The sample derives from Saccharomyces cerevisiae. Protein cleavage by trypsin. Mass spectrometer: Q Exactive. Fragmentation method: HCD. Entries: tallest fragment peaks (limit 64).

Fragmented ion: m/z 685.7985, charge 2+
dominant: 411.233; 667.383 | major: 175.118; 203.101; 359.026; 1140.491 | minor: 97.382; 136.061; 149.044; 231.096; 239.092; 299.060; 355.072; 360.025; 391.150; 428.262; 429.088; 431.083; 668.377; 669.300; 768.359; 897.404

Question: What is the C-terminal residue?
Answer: Residue: arginine (R).

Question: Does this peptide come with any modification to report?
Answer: Negative.

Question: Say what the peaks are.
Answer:
* 175.118 = y1 +R
* 669.300 = y5
* 768.359 = y6 +V
* 897.404 = y7 +E
* 1140.491 = y9 +NE
* 231.096 = b2 +TE
* 203.101 = a2

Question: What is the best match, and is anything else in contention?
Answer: TENEEVMFTDR (99%)

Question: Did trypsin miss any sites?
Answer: Zero missed sites.